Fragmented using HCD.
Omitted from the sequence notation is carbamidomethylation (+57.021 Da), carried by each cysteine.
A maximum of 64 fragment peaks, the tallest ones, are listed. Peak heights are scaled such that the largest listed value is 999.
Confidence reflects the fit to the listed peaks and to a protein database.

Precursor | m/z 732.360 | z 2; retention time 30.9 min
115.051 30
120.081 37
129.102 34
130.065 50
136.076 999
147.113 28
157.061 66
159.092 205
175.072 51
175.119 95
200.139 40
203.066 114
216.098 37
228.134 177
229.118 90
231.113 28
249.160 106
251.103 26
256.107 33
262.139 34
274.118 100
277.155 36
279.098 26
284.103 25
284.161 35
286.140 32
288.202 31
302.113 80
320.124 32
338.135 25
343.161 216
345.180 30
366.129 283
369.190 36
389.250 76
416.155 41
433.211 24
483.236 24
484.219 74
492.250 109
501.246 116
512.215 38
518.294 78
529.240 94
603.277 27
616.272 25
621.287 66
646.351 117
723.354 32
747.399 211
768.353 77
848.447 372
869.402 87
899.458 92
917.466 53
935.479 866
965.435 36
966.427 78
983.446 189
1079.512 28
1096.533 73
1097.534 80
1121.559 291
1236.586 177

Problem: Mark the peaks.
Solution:
175.119 y1 +R
288.202 y2 +L
389.250 y3 +T
518.294 y4 +E
646.351 y5 +Q
747.399 y6 +T
848.447 y7 +T
935.479 y8 +S
1121.559 y9 +W
1236.586 y10 +D
115.051 b2 +GG
228.134 b3 +L
343.161 b4 +D
529.240 b5 +W
616.272 b6 +S
917.466 y8-H2O
200.139 a3
501.246 a5
723.354 p-H2O++
229.118 int LD
256.107 int WS-H2O
274.118 int WS
286.140 int GLD
302.113 int DW
159.092 immonium W

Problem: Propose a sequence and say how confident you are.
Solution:
1) GGLDWSTTQETLR (confident, 99%)

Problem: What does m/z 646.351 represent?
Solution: Ion: y5. m/z: 646.351. Corresponds to the last 5 residues (QETLR), charge 1+.

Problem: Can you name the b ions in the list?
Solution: b2, b3, b4, b5 and b6.

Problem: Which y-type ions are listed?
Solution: y1, y2, y3, y4, y5, y6, y7, y8, y9 and y10.